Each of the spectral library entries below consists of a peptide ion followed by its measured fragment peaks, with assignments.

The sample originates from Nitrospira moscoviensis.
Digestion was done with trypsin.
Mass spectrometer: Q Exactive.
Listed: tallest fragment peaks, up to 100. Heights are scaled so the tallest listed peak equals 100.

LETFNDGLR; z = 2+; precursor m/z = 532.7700
- 74.060 ... 3.8 T immonium
- 75.071 ... 1.2
- 75.255 ... 2.1
- 84.045 ... 7.6 E-H2O immonium
- 84.081 ... 8.0
- 85.012 ... 1.2
- 86.097 ... 100.0 L/I immonium
- 87.055 ... 1.5 N immonium
- 91.057 ... 2.2
- 101.071 ... 3.8
- 102.055 ... 9.8 E immonium
- 104.053 ... 7.4
- 112.086 ... 2.2 R-NH3 immonium
- 115.086 ... 1.5
- 120.081 ... 5.3 F immonium
- 129.102 ... 8.6
- 130.086 ... 2.4
- 136.075 ... 7.4
- 143.117 ... 3.1 int. GL-CO
- 147.112 ... 7.4
- 149.044 ... 3.7
- 156.277 ... 1.3
- 158.092 ... 2.6 y1-NH3
- 167.055 ... 10.6
- 171.112 ... 1.7 int. GL
- 173.129 ... 1.6
- 175.118 ... 13.7 y1
- 183.148 ... 2.8
- 185.164 ... 11.2
- 197.126 ... 3.2
- 203.118 ... 2.0
- 213.086 ... 1.9
- 213.159 ... 4.6
- 215.083 ... 1.5
- 215.138 ... 36.2 a2
- 218.148 ... 2.7
- 221.083 ... 4.8
- 221.127 ... 7.5
- 225.041 ... 13.5
- 239.094 ... 28.3
- 243.133 ... 23.2 b2
- 257.141 ... 4.6
- 295.099 ... 1.7
- 299.060 ... 11.7
- 301.024 ... 1.6
- 314.616 ... 1.4
- 326.169 ... 3.4 b3-H2O
- 345.223 ... 27.0 y3
- 357.173 ... 1.6
- 416.224 ... 3.1
- 418.238 ... 2.4
- 435.158 ... 1.5
- 443.225 ... 1.7 y4-NH3
- 460.248 ... 4.1 y4
- 470.362 ... 1.6
- 513.278 ... 8.2
- 514.273 ... 1.6
- 523.740 ... 1.5
- 550.885 ... 1.3
- 557.266 ... 1.5 y5-NH3
- 566.247 ... 1.5
- 574.291 ... 11.7 y5
- 575.304 ... 7.3
- 690.339 ... 2.9
- 698.280 ... 1.8
- 721.357 ... 10.7 y6
- 745.310 ... 2.9
- 822.404 ... 23.9 y7
- 853.401 ... 8.4
- 858.384 ... 2.8
- 933.428 ... 3.6 y8-H2O
- 951.437 ... 4.4
Confidence in the match: high, 99%

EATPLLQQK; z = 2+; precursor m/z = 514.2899
- 72.081 ... 5.5
- 72.109 ... 11.9
- 74.060 ... 100.0 T immonium
- 84.045 ... 21.3 E-H2O immonium
- 84.081 ... 13.8 K-NH3 immonium
- 86.097 ... 28.1 L/I immonium
- 96.939 ... 2.7
- 101.071 ... 9.3 Q immonium
- 102.055 ... 19.2 a1
- 110.060 ... 4.2
- 110.071 ... 35.4
- 127.086 ... 3.3
- 129.102 ... 29.9 y1-H2O
- 130.086 ... 12.4 y1-NH3
- 131.118 ... 2.1
- 147.112 ... 22.8 y1
- 153.101 ... 7.7
- 155.081 ... 24.8
- 171.112 ... 9.9 int. TP-CO
- 173.091 ... 59.8 a2
- 175.118 ... 2.7
- 181.096 ... 10.6 int. TP-H2O
- 183.076 ... 37.9 b2-H2O
- 183.148 ... 45.9 int. PL-CO
- 183.164 ... 2.3
- 199.107 ... 5.7 int. TP
- 201.086 ... 62.5 b2
- 209.091 ... 2.7
- 211.143 ... 32.6 int. PL
- 215.138 ... 3.6
- 227.173 ... 2.1 int. LL
- 232.139 ... 4.1
- 238.117 ... 18.9
- 239.116 ... 2.9
- 239.149 ... 3.9
- 240.097 ... 3.2
- 240.133 ... 7.8
- 242.148 ... 10.1 int. LQ
- 256.128 ... 10.4
- 257.124 ... 9.1 int. QQ
- 257.159 ... 15.8 y2-H2O
- 258.143 ... 22.2 y2-NH3
- 269.105 ... 5.9
- 275.170 ... 26.2 y2
- 279.090 ... 4.0
- 284.122 ... 30.9 b3-H2O
- 294.180 ... 6.3 int. TPL-H2O
- 297.100 ... 10.2
- 302.132 ... 4.8 b3
- 307.136 ... 6.5
- 312.190 ... 4.3 int. TPL
- 324.153 ... 2.2
- 324.227 ... 13.9 int. PLL
- 335.169 ... 11.0
- 337.149 ... 4.9
- 341.252 ... 4.4
- 353.180 ... 4.0
- 355.218 ... 4.4 y6-NH3++
- 361.182 ... 6.6
- 362.180 ... 2.4
- 363.164 ... 14.7
- 363.727 ... 84.9 y6++
- 368.190 ... 6.2
- 369.177 ... 3.5
- 370.205 ... 5.7 int. LQQ
- 381.175 ... 7.0 b4-H2O
- 385.217 ... 26.5 y3-H2O
- 386.201 ... 31.0 y3-NH3
- 403.227 ... 15.7 y3
- 405.245 ... 6.5 y7-H2O++
- 407.262 ... 4.7
- 414.251 ... 4.1 y7++
- 414.748 ... 2.3
- 425.272 ... 2.3 int. TPLL
- 429.247 ... 2.7
- 435.258 ... 2.9
- 440.763 ... 2.3 y8-H2O++
- 448.252 ... 2.5
- 452.284 ... 17.8 int. PLLQ
- 466.262 ... 4.0
- 469.308 ... 3.8
- 476.201 ... 2.8
- 476.257 ... 2.7
- 481.275 ... 3.0
- 494.257 ... 4.0 b5-H2O
- 496.280 ... 2.8
- 499.288 ... 7.1 y4-NH3
- 516.311 ... 60.7 y4
- 553.327 ... 3.2
- 563.313 ... 2.6
- 580.341 ... 8.5 int. PLLQQ
- 581.337 ... 3.5
- 598.350 ... 3.7
- 612.371 ... 3.5 y5-NH3
- 613.261 ... 4.7
- 629.394 ... 37.8 y5
- 709.417 ... 5.4 y6-NH3
- 726.447 ... 79.4 y6
- 728.443 ... 3.5
- 827.495 ... 8.0 y7
Confidence in the match: high, 99%

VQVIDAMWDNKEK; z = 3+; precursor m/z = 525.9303
- 110.071 ... 12.3
- 112.086 ... 5.1
- 117.102 ... 26.5
- 120.080 ... 48.7
- 127.086 ... 4.5
- 129.102 ... 16.8 y1-H2O
- 130.065 ... 9.4
- 130.085 ... 8.4 y1-NH3
- 131.080 ... 12.8
- 136.075 ... 100.0
- 141.101 ... 4.9
- 143.117 ... 11.8
- 147.112 ... 15.2 y1
- 152.070 ... 4.0
- 155.080 ... 4.6
- 158.091 ... 6.2
- 159.077 ... 15.5
- 159.089 ... 14.7 W immonium
- 171.112 ... 12.5
- 171.148 ... 47.9
- 175.118 ... 38.5
- 181.096 ... 7.3
- 182.128 ... 7.3
- 183.112 ... 11.7
- 183.148 ... 6.2
- 185.164 ... 26.5
- 187.070 ... 4.3
- 194.080 ... 7.2
- 199.107 ... 18.6
- 199.143 ... 25.2
- 200.138 ... 12.0 a2
- 201.123 ... 11.4
- 209.090 ... 5.5
- 211.107 ... 18.4 b2-NH3
- 211.142 ... 6.0
- 213.158 ... 6.7
- 226.119 ... 7.8
- 227.101 ... 25.1
- 228.112 ... 4.9
- 228.133 ... 32.8 b2
- 229.117 ... 11.4
- 258.143 ... 5.3 y2-H2O
- 272.170 ... 7.3
- 280.153 ... 4.3
- 291.107 ... 8.1
- 293.110 ... 4.2
- 300.154 ... 5.6
- 305.159 ... 5.5
- 318.112 ... 4.7
- 320.123 ... 5.3
- 327.202 ... 5.4 b3
- 328.148 ... 6.1
- 328.186 ... 10.0
- 343.209 ... 9.3
- 372.184 ... 4.0
- 378.692 ... 5.1
- 388.230 ... 4.1
- 390.164 ... 11.2
- 399.221 ... 4.4
- 405.208 ... 12.7
- 410.203 ... 4.3 y6++
- 426.198 ... 6.5
- 439.219 ... 4.2
- 466.135 ... 5.4
- 472.250 ... 15.5
- 481.154 ... 5.3
- 504.274 ... 21.8
- 510.256 ... 5.8
- 516.287 ... 5.9
- 518.294 ... 10.2 y4
- 536.282 ... 7.3
- 559.297 ... 11.8
- 568.753 ... 4.0 y9++
- 590.764 ... 4.2
- 609.305 ... 17.6
- 616.322 ... 16.7
- 617.358 ... 4.4
- 625.298 ... 4.6 y10++
- 633.321 ... 11.2 y5
- 638.791 ... 7.4
- 645.330 ... 12.7
- 703.351 ... 27.4
- 706.386 ... 6.0
- 713.332 ... 4.6
- 714.370 ... 5.2
- 731.401 ... 13.7
- 756.369 ... 16.3
- 757.384 ... 10.3 b7
- 758.413 ... 10.9
- 819.395 ... 19.3 y6
- 821.411 ... 5.1
- 887.418 ... 12.3
- 892.444 ... 8.8
- 950.439 ... 4.4 y7
- 951.446 ... 4.7 y7 13C
- 968.546 ... 6.6
- 1021.482 ... 10.4 y8
- 1050.470 ... 17.8
- 1136.491 ... 13.7 y9
- 1179.517 ... 8.6
Confidence in the match: high, 99%

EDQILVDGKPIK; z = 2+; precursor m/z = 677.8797
- 96.939 ... 9.6
- 101.071 ... 62.4 Q immonium
- 129.065 ... 18.2
- 129.102 ... 31.5 y1-H2O
- 133.155 ... 6.1
- 147.112 ... 21.1 y1
- 175.118 ... 48.1
- 183.149 ... 12.5
- 185.138 ... 6.2
- 185.165 ... 7.2
- 186.086 ... 8.1
- 186.123 ... 16.4
- 209.052 ... 7.9
- 211.144 ... 12.5
- 216.097 ... 9.1
- 221.990 ... 6.6
- 227.065 ... 24.3 b2-H2O
- 244.092 ... 26.2
- 266.877 ... 6.2
- 274.186 ... 10.4
- 283.138 ... 10.1
- 299.869 ... 6.8
- 301.115 ... 13.7
- 301.148 ... 10.5 int. DGK
- 316.275 ... 7.0
- 318.140 ... 7.6
- 328.187 ... 6.8 int. LVD
- 335.035 ... 6.3
- 355.123 ... 57.6 b3-H2O
- 356.226 ... 12.6
- 357.249 ... 36.6 y3
- 370.135 ... 8.4
- 373.134 ... 48.1 b3
- 382.205 ... 7.4
- 388.145 ... 9.8
- 412.149 ... 8.8
- 423.185 ... 13.0
- 427.072 ... 6.4
- 440.212 ... 9.9
- 453.184 ... 8.3
- 468.203 ... 7.6 b4-H2O
- 470.343 ... 7.1
- 486.219 ... 9.6 b4
- 487.092 ... 10.3
- 489.277 ... 12.5
- 498.199 ... 7.9
- 513.298 ... 7.8
- 515.325 ... 16.3
- 537.711 ... 6.6
- 542.362 ... 23.2 y5
- 549.930 ... 6.3
- 602.356 ... 18.3
- 657.382 ... 23.1 y6
- 697.353 ... 7.6
- 711.449 ... 100.0
- 713.380 ... 10.2
- 714.389 ... 12.3
- 731.401 ... 71.4
- 755.296 ... 7.7
- 756.451 ... 22.7 y7
- 822.468 ... 10.5
- 839.499 ... 17.8
- 868.451 ... 16.1
- 869.545 ... 34.1 y8
- 870.528 ... 12.5
- 967.551 ... 8.9
- 982.617 ... 9.8 y9
- 1129.858 ... 6.2
Confidence in the match: high, 99%

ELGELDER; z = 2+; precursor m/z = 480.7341
- 67.402 ... 3.0
- 70.065 ... 10.3
- 72.081 ... 15.8
- 74.060 ... 6.6
- 82.191 ... 2.8
- 84.044 ... 19.2 E-H2O immonium
- 84.081 ... 6.7
- 86.097 ... 76.5 L/I immonium
- 90.201 ... 3.0
- 92.919 ... 4.9
- 96.947 ... 5.1
- 101.071 ... 6.2
- 102.055 ... 34.3 a1
- 112.087 ... 4.2 R-NH3 immonium
- 117.065 ... 3.8
- 117.601 ... 2.8
- 129.065 ... 8.6
- 129.102 ... 7.8
- 141.065 ... 12.1
- 147.112 ... 7.3
- 153.600 ... 3.4
- 155.080 ... 7.2
- 158.091 ... 5.5 y1-NH3
- 159.075 ... 15.8 int. GE-CO
- 170.044 ... 10.9
- 173.091 ... 11.1
- 173.128 ... 7.5
- 175.118 ... 29.5 y1
- 185.127 ... 3.3
- 187.070 ... 46.3 int. GE
- 197.127 ... 50.9
- 197.144 ... 5.8
- 201.086 ... 3.7
- 201.121 ... 7.3
- 204.133 ... 3.6
- 215.138 ... 67.2 a2
- 218.148 ... 6.0
- 222.334 ... 3.8
- 223.063 ... 5.8
- 225.121 ... 24.2 b2-H2O
- 230.148 ... 9.3
- 231.090 ... 3.1
- 243.132 ... 6.7 b2
- 244.344 ... 3.6
- 254.149 ... 8.6
- 286.150 ... 3.5 y2-H2O
- 287.131 ... 3.3 y2-NH3
- 304.159 ... 100.0 y2
- 336.801 ... 4.4
- 339.976 ... 4.9
- 415.803 ... 3.8
- 419.185 ... 23.3 y3
- 487.213 ... 4.3
- 515.236 ... 3.7
- 532.269 ... 35.9 y4
- 547.262 ... 3.4
- 643.300 ... 6.4 y5-H2O
- 700.320 ... 4.1 y6-H2O
- 718.214 ... 4.4
- 718.331 ... 44.4 y6
- 760.375 ... 5.5
- 836.358 ... 3.7
Confidence in the match: high, 98%